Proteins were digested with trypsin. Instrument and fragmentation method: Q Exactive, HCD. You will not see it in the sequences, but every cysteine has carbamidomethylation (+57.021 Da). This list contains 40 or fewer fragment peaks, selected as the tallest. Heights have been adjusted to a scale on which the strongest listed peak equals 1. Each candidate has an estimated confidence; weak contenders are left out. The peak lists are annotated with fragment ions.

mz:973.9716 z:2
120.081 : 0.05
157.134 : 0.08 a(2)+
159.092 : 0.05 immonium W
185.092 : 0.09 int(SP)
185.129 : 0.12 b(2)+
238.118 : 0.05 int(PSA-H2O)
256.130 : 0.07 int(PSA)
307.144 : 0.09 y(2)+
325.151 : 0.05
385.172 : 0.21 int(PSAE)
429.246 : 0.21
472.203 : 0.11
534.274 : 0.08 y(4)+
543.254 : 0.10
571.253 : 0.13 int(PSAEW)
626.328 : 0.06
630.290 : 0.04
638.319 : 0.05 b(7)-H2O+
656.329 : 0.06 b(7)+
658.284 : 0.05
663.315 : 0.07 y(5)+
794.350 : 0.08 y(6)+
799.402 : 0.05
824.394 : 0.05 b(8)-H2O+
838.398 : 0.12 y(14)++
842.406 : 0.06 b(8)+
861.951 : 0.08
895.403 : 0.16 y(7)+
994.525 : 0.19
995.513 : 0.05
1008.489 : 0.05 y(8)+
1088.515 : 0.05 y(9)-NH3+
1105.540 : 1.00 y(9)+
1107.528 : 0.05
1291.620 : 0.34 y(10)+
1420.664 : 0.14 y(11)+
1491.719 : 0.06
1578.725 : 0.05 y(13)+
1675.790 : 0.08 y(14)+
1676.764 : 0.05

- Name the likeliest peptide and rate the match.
  ALSPSAEWPITMENLCK - 99%

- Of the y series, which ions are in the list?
  y2, y4, y5, y6, y7, y8, y9, y10, y11, y13 and y14.

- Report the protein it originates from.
  Germinal-center associated nuclear protein (MCM3AP, A0A8V0YEE2, Gallus gallus), residues 1095 to 1111.

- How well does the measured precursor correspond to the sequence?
  The calculated m/z equals 973.9712; accordingly, the error equals +0.5 ppm.

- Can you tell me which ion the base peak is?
  For m/z 1105.540, the assignment is y(9)+: the last 9 residues (PITMENLCK), charge 1+.